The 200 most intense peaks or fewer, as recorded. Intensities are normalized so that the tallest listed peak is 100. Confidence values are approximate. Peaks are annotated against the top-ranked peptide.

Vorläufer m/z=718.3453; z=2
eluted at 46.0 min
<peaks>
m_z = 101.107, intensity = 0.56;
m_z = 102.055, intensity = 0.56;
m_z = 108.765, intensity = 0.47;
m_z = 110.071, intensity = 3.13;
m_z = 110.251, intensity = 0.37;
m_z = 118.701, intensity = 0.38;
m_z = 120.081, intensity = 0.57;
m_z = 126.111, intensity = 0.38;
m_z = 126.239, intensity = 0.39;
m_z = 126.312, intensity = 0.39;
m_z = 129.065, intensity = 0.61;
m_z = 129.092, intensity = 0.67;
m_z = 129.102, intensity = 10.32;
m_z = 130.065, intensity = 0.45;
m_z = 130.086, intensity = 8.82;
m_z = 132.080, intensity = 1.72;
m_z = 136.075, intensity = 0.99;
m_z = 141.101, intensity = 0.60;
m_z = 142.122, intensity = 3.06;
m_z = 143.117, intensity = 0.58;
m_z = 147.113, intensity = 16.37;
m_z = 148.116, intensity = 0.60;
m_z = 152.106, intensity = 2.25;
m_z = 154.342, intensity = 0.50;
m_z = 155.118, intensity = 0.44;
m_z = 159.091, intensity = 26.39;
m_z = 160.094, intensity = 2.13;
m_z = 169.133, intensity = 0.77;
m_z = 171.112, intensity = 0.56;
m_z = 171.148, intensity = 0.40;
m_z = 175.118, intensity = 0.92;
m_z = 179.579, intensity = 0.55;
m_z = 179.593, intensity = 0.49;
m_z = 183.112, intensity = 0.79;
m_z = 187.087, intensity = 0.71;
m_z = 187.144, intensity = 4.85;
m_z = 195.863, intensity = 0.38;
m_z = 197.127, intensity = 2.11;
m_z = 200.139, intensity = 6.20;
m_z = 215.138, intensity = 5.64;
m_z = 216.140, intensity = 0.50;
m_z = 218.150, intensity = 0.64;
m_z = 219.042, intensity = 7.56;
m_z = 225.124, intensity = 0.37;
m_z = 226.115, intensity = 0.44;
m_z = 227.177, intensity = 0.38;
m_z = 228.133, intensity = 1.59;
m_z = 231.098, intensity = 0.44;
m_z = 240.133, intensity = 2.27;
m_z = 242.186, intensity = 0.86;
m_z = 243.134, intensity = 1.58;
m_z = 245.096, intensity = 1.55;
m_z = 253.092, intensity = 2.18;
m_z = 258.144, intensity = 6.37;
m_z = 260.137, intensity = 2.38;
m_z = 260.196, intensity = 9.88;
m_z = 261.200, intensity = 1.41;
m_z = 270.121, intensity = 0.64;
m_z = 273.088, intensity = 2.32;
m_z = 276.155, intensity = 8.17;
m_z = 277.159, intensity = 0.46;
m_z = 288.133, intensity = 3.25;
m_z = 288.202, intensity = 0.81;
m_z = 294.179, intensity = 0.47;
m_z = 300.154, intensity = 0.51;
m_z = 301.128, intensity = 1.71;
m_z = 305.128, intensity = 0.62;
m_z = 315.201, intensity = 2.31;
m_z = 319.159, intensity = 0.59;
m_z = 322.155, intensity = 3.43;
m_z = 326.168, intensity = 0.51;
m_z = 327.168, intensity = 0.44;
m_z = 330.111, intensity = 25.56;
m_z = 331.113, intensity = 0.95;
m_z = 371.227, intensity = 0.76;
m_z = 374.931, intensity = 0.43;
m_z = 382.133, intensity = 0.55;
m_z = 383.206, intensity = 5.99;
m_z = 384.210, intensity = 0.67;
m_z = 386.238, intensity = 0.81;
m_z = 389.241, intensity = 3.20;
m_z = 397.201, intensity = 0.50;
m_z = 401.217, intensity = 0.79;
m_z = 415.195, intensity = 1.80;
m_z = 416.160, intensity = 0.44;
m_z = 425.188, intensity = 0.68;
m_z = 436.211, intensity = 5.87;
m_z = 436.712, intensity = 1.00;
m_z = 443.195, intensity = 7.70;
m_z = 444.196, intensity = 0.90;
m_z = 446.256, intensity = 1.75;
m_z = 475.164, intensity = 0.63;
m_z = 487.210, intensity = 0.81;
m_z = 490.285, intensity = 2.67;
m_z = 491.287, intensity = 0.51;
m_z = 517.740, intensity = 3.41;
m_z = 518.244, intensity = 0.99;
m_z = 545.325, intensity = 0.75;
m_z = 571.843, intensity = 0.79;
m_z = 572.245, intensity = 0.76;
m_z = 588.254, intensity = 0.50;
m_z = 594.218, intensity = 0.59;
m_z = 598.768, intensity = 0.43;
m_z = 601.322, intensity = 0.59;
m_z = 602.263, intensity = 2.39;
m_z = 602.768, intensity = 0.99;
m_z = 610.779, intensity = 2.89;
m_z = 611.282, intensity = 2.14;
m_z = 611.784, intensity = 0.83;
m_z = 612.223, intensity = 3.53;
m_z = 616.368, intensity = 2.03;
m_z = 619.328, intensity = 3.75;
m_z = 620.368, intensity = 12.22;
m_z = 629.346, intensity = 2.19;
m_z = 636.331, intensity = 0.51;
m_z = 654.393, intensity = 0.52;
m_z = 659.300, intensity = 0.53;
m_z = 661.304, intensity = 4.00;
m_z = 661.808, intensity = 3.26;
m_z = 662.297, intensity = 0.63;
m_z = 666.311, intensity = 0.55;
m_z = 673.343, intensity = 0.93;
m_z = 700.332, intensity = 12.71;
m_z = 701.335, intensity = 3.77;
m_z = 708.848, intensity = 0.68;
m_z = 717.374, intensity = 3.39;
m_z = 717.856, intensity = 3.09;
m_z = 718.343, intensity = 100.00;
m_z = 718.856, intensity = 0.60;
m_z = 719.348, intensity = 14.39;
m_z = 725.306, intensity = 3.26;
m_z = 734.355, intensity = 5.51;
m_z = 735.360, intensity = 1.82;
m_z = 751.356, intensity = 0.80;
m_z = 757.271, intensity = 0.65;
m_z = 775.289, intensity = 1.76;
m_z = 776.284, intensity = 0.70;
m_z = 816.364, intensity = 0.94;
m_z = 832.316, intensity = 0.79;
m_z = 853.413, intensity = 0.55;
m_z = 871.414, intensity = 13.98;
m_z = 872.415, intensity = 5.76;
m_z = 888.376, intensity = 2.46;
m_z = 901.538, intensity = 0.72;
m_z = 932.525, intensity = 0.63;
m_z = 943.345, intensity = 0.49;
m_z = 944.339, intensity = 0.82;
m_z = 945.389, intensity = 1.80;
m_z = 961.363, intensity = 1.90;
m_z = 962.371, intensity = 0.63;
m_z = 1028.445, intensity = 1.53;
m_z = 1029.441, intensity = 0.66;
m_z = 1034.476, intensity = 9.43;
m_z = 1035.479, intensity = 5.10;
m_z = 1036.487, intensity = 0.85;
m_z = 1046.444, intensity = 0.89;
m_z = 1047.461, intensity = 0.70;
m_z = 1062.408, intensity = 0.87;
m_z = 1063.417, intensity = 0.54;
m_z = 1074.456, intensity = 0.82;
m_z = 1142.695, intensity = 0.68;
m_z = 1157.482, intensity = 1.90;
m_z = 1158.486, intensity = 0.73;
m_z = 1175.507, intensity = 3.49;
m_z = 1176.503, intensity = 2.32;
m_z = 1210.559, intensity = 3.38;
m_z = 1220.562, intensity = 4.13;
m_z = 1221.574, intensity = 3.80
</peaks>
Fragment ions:
* 147.11 = y1
* 260.20 = y2
* 389.24 = y3
* 490.29 = y4
* 619.33 = y5
* 734.36 = y6
* 871.41 = y7
* 436.21 = y7^2+
* 1034.48 = y8
* 517.74 = y8^2+
* 1220.56 = y9
* 610.78 = y9^2+
* 661.30 = y10^2+
* 215.14 = b2
* 401.22 = b3
* 816.36 = b6
* 1175.51 = b9
* 588.25 = b9^2+
* 129.10 = y1-H2O
* 130.09 = y1-NH3
* 242.19 = y2-H2O
* 371.23 = y3-H2O
* 601.32 = y5-H2O
* 602.26 = y9-NH3^2+
* 197.13 = b2-H2O
* 383.21 = b3-H2O
* 1028.45 = b8-H2O
* 1157.48 = b9-H2O
* 187.14 = a2
* 225.12 = internal EI-H2O
* 231.10 = internal ET
* 243.13 = internal EI
* 253.09 = internal HD
* 260.14 = internal TW-CO
* 270.12 = internal TW-H2O
* 288.13 = internal TW
* 301.13 = internal YH
* 382.13 = internal HDE
* 475.16 = internal DETE
* 487.21 = internal WYH
* 101.11 = immonium K
* 102.06 = immonium E
* 110.07 = immonium H
* 136.08 = immonium Y
* 159.09 = immonium W
* 148.12 = y1 13C
* 160.09 = immonium W 13C
* 216.14 = b2 13C
* 261.20 = y2 13C
* 384.21 = b3-H2O 13C
* 436.71 = y7^2+ 13C
* 491.29 = y4 13C
* 518.24 = y8^2+ 13C
* 602.77 = y9-NH3^2+ 13C
* 611.28 = y9^2+ 13C
* 611.78 = y9^2+ 13C2
* 661.81 = y10^2+ 13C
* 735.36 = y6 13C
* 872.42 = y7 13C
* 1029.44 = b8-H2O 13C
* 1035.48 = y8 13C
* 1036.49 = y8 13C2
* 1158.49 = b9-H2O 13C
* 1176.50 = b9 13C
* 1221.57 = y9 13C
Peptide matches:
* LTWYHDETEIK isolated at M+1 (prob. 0.90)
PTMs: none; Calculated monoisotopic mass: 1433.6827 Da; Explained intensity: 42%; Bonds covered: 10 of 10; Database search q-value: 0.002; Organism: Drosophila melanogaster

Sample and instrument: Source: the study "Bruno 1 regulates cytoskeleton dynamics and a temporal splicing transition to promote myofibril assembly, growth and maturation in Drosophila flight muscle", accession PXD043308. Sample: Drosophila melanogaster. Proteins were subjected to digestion with trypsin. The instrument in this experiment was Q Exactive HF; ions were fragmented by HCD.